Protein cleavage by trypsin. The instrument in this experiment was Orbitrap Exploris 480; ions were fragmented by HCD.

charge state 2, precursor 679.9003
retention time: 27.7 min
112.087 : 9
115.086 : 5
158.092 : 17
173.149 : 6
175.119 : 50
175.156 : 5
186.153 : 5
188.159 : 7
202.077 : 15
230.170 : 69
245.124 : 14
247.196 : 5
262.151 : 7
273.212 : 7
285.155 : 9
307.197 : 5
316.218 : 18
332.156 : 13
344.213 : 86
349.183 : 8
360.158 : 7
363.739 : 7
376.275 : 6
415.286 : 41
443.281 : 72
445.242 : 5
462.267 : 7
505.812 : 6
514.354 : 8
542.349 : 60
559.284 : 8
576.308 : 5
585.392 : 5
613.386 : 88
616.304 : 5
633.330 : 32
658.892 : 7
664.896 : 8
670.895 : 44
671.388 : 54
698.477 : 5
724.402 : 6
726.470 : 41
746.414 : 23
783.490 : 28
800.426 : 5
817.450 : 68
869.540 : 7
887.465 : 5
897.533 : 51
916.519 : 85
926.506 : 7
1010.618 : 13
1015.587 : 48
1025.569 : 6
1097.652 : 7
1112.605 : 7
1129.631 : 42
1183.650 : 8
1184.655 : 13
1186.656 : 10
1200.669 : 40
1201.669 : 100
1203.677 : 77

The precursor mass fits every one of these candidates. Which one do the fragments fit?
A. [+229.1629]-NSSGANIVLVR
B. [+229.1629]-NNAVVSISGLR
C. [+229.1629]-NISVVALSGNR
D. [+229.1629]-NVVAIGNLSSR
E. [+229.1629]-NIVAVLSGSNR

Option D.

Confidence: almost certain, 99%
Peak identities:
y1+	175.119
y2+	262.151
y3+	349.183
y4+	462.267
y5+	576.308
y6+	633.330
y7+	746.414
y8+	817.450
y9+	916.519
y10+	1015.587
b1+	344.213
b2+	443.281
b3+	542.349
b4+	613.386
b5+	726.470
b6+	783.490
b7+	897.533
b8+	1010.618
b9+	1097.652
y1-NH3+	158.092
y2-NH3+	245.124
y3-NH3+	332.156
y4-NH3+	445.242
y5-NH3+	559.284
y6-NH3+	616.304
y8-NH3+	800.426
a1+	316.218
a2+	415.286
a3+	514.354
a4+	585.392
a5+	698.477
a7+	869.540
precursor-H2O++	670.895
precursor-NH3++	671.388
internal IGN	285.155
imm(R-NH3)	112.087
intact tag	230.170